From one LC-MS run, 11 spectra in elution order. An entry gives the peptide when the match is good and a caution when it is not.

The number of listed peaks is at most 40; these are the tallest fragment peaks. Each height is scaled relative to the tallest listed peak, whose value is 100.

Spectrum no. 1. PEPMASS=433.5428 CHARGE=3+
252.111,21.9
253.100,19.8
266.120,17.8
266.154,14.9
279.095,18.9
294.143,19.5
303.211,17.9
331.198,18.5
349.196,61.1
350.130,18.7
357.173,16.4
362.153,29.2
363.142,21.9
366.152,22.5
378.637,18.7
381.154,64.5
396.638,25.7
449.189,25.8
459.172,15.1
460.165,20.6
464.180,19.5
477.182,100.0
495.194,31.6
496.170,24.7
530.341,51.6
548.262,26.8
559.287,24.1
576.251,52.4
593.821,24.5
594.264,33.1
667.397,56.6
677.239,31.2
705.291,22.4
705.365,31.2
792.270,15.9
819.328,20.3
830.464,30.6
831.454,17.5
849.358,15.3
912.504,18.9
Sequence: ENHNVENIMAK
Certainty: 98%
Molecular formula: C53H87N17O19S | Theoretical neutral mass: 1297.6085 Da
Marked peaks: 349.196 y3, 705.365 y6, 381.154 b3, 495.194 b4, 594.264 b5, 362.153 b6^2+, 559.287 y5-NH3, 363.142 b3-H2O, 477.182 b4-H2O, 576.251 b5-H2O, 705.291 b6-H2O, 819.328 b7-H2O, 252.111 internal-NH, 366.152 internal-NHN

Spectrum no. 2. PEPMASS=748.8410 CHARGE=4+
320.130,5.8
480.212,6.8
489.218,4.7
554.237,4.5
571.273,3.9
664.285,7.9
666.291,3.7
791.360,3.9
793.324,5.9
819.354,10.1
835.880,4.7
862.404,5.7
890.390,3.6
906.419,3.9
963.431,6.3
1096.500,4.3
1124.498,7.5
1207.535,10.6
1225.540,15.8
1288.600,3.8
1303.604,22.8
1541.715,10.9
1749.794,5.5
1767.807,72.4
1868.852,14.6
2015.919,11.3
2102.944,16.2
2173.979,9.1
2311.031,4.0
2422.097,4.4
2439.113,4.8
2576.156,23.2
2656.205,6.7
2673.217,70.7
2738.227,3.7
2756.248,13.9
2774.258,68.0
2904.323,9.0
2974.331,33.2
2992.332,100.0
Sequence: SMTPHQHASFTPETHPDKGLESNQC(cam)R
Certainty: 99%
Molecular formula: C124H190N40O43S2 | Theoretical neutral mass: 2991.3352 Da
Marked peaks: 664.285 y5, 793.324 y6, 906.419 y7, 963.431 y8, 1303.604 y11, 1541.715 y13, 835.880 y14^2+, 1767.807 y15, 1868.852 y16, 2015.919 y17, 2102.944 y18, 2173.979 y19, 2311.031 y20, 2439.113 y21, 2576.156 y22, 1288.600 y22^2+, 2673.217 y23, 2774.258 y24, 320.130 b3, 554.237 b5, 819.354 b7, 890.390 b8, 489.218 b9^2+, 1124.498 b10, 1225.540 b11, 1749.794 y15-H2O, 2422.097 y21-NH3, 2656.205 y23-NH3, 2756.248 y24-H2O, 480.212 b9-H2O^2+, 1207.535 b11-H2O, 791.360 a7, 1096.500 a10, 2992.332 precursor, 571.273 internal-PHQHA

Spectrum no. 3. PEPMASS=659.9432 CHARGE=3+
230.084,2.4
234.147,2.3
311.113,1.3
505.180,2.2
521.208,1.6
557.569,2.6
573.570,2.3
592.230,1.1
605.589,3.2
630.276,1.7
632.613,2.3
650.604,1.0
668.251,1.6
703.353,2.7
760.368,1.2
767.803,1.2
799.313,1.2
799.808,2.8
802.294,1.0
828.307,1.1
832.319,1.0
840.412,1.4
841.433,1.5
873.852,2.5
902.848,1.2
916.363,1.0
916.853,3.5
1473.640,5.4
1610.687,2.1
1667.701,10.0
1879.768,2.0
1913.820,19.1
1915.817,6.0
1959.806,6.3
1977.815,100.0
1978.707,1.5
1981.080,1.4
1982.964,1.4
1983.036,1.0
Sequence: YM(ox)GHYYC(cam)FHGHQFSK
Certainty: 90%
Molecular formula: C91H116N24O23S2 | Theoretical neutral mass: 1976.8087 Da
Marked peaks: 234.147 y2, 703.353 y6, 840.412 y7, 1473.640 y11, 1610.687 y12, 1667.701 y13, 605.589 y14^3+, 505.180 b4, 668.251 b5, 799.313 b12^2+, 916.363 b14^2+, 1977.815 precursor

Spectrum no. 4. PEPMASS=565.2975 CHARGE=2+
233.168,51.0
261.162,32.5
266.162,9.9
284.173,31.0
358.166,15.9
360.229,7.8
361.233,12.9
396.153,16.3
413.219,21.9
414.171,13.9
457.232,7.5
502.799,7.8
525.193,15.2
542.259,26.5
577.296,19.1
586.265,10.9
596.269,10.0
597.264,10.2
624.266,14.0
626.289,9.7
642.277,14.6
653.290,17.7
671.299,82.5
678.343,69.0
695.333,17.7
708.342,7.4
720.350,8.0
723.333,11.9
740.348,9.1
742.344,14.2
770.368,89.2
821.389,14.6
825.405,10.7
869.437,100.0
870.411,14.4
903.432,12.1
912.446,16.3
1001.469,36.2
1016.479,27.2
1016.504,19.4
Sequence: LFVVEEEHK
Certainty: 99%
Molecular formula: C52H80N12O16 | Theoretical neutral mass: 1128.5815 Da
Marked peaks: 284.173 y2, 413.219 y3, 542.259 y4, 671.299 y5, 770.368 y6, 869.437 y7, 1016.504 y8, 261.162 b2, 360.229 b3, 266.162 y2-H2O, 653.290 y5-H2O, 233.168 a2, 396.153 internal-EEH, 457.232 internal-VVEE, 525.193 internal-EEEH

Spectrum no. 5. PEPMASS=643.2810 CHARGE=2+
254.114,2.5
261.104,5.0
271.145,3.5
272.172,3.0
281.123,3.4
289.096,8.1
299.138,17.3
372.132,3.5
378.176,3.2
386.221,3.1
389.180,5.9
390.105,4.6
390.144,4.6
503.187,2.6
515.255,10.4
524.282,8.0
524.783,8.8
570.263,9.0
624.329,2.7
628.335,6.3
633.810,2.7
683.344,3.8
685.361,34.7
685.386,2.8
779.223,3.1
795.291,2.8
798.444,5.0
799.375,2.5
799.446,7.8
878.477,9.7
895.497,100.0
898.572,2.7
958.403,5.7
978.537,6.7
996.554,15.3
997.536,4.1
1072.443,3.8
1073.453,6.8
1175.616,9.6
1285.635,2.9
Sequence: NVNC(cam)DLYEMK
Certainty: 90%
Molecular formula: C53H84N14O19S2 | Theoretical neutral mass: 1284.5479 Da
Marked peaks: 570.263 y4, 683.344 y5, 958.403 y7, 1072.443 y8, 389.180 y3-H2O

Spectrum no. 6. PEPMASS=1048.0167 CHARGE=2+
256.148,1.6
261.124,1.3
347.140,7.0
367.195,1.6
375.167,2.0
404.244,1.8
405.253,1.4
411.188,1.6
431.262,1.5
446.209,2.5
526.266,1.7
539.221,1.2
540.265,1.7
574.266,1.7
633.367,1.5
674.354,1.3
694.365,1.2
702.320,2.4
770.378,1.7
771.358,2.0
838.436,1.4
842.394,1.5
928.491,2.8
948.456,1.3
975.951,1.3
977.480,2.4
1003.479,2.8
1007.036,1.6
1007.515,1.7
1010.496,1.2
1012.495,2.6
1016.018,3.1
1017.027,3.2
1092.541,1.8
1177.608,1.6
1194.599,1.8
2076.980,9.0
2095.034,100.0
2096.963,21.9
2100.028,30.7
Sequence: AQM(ox)VQQSLTPYAEDLKEK
Certainty: 90%
Molecular formula: C90H147N23O32S | Theoretical neutral mass: 2094.0303 Da
Marked peaks: 404.244 y3, 1092.541 y9, 948.456 y16^2+, 1012.495 y17^2+, 347.140 b3, 446.209 b4, 574.266 b5, 702.320 b6, 1003.479 b9, 977.480 y8-H2O, 771.358 b7-H2O, 838.436 b8-CH4SO, 1016.018 precursor-CH4SO^2+

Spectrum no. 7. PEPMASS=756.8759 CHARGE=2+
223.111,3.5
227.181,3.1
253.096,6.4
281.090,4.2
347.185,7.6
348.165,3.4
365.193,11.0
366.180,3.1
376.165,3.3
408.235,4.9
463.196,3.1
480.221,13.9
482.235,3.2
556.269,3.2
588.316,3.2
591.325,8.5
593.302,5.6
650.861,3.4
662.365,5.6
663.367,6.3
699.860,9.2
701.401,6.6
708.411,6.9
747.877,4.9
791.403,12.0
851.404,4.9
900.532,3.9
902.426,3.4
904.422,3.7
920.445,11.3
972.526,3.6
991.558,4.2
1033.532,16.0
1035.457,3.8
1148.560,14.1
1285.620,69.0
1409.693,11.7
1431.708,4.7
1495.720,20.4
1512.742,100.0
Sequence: NLHDLEEATAMIR
Certainty: 99%
Molecular formula: C63H105N19O22S | Theoretical neutral mass: 1511.7402 Da
Marked peaks: 591.325 y5, 662.365 y6, 791.403 y7, 920.445 y8, 1033.532 y9, 1148.560 y10, 1285.620 y11, 699.860 y12^2+, 365.193 b3, 480.221 b4, 593.302 b5, 902.426 y8-H2O, 347.185 b3-H2O, 348.165 b3-NH3, 463.196 b4-NH3, 904.422 b8-H2O, 747.877 precursor-H2O^2+, 1512.742 precursor, 366.180 internal-LHD

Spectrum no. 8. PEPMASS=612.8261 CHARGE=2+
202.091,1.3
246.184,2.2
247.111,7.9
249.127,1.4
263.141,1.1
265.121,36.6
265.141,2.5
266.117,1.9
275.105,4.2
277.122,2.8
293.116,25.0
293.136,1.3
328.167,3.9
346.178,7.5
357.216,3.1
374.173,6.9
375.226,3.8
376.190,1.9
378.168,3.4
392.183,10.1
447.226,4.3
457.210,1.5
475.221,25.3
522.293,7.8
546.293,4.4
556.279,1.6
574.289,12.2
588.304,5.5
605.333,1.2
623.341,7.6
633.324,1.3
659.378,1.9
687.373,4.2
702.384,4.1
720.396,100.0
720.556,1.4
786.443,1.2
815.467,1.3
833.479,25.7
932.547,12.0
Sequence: EYVLPTFEVK
Certainty: 99%
Molecular formula: C59H89N11O17 | Theoretical neutral mass: 1223.6438 Da
Marked peaks: 246.184 y2, 375.226 y3, 522.293 y4, 623.341 y5, 720.396 y6, 833.479 y7, 932.547 y8, 293.116 b2, 392.183 b3, 357.216 y3-H2O, 605.333 y5-H2O, 702.384 y6-H2O, 815.467 y7-H2O, 275.105 b2-H2O, 374.173 b3-H2O, 265.121 a2, 249.127 internal-TF, 263.141 internal-YV, 277.122 internal-FE, 328.167 internal-PTF-H2O, 346.178 internal-PTF, 376.190 internal-FEV, 378.168 internal-TFE, 475.221 internal-PTFE, 574.289 internal-PTFEV

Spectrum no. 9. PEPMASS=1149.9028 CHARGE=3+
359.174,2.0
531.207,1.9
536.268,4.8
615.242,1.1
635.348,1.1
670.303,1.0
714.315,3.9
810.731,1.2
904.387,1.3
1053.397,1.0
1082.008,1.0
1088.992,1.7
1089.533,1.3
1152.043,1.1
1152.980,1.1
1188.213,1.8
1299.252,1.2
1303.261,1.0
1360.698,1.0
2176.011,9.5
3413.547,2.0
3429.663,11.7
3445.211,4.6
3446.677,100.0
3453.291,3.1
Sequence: QFGANNVLTNLVPNLHEVDTDEAFSSVPYEK
Certainty: 60%
Marked peaks: 536.268 y4, 635.348 y5, 1088.992 y19^2+, 615.242 b6-NH3, 714.315 b7-NH3

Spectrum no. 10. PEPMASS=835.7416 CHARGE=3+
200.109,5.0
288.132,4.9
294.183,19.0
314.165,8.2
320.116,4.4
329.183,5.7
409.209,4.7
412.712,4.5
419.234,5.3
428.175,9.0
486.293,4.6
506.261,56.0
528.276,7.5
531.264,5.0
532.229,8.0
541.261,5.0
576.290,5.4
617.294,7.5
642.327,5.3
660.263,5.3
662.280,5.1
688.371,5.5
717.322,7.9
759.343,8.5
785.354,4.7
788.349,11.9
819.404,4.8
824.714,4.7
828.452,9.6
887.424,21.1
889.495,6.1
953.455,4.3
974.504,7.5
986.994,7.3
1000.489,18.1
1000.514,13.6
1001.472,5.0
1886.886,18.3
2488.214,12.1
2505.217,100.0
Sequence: KPGDGFDAVIC(cam)LGNSFAHLPDFK
Certainty: 90%
Molecular formula: C114H169N29O33S | Theoretical neutral mass: 2504.2158 Da
Marked peaks: 294.183 y2, 409.209 y3, 506.261 y4, 974.504 y8, 717.322 b7, 788.349 b8, 887.424 b9, 1000.514 b10, 1886.886 b18, 1000.489 b19^2+, 2505.217 precursor

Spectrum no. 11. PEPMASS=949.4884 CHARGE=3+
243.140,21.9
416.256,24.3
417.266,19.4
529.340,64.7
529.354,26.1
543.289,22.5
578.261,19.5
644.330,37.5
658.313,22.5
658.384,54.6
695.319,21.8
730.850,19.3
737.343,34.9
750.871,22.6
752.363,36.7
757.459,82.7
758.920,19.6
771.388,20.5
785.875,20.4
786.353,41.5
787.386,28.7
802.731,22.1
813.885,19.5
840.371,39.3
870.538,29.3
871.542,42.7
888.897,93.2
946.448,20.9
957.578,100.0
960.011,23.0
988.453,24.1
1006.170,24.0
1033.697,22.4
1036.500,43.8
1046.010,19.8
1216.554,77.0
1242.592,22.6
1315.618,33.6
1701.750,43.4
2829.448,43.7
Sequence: LQGTHYSVQSDVWSMGLSLVELAIGR
Certainty: 90%
Molecular formula: C126H200N34O39S | Theoretical neutral mass: 2845.4433 Da
Marked peaks: 416.256 y4, 529.340 y5, 658.384 y6, 757.459 y7, 870.538 y8, 957.578 y9, 1216.554 b11, 1315.618 b12, 658.313 b12^2+, 888.897 b16^2+, 785.875 b14-H2O^2+, 786.353 b14-NH3^2+, 1701.750 b15-H2O, 1036.500 b19-H2O^2+, 1242.592 b23-H2O^2+

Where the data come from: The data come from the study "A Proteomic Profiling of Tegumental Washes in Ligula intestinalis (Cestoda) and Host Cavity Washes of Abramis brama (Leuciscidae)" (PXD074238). Sample details: extract: PBS wash with protease inhibitors. Enzymatic digestion was performed using trypsin. The peptides were measured on timsTOF Pro.